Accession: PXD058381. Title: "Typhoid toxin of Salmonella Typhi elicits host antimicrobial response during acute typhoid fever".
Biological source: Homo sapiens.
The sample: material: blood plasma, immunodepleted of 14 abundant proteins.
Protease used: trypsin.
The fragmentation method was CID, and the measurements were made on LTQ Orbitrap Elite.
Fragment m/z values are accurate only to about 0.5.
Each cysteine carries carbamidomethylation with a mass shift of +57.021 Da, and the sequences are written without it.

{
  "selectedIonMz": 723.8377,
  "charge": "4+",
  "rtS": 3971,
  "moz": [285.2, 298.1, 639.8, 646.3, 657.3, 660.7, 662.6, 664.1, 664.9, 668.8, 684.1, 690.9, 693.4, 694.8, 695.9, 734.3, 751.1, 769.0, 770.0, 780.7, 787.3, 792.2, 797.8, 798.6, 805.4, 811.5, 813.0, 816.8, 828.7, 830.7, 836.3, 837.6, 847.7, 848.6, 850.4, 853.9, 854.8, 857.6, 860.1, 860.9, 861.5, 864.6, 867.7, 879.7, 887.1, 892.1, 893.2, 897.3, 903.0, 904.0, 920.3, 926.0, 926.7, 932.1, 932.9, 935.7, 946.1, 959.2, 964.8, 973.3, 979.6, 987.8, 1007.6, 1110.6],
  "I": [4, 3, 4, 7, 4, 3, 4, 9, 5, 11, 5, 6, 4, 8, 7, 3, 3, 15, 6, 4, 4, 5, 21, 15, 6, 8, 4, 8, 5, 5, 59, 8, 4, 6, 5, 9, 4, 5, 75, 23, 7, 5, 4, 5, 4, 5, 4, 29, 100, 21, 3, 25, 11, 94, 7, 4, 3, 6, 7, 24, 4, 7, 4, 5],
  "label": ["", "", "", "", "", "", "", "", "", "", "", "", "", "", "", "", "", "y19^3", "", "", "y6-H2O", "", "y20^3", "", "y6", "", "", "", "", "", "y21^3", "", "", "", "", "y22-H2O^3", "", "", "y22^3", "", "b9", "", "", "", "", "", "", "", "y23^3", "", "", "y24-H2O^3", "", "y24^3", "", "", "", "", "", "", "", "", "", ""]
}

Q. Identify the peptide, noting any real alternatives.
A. {"VSEADSSNADWVTKQLNEINYEDHK": "98%"}

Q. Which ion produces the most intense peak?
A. The ion y23^3 accounts for m/z 903.0: the last 23 residues (EADSSNADWVTKQLNEINYEDHK), charge 3+.

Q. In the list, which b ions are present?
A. b9.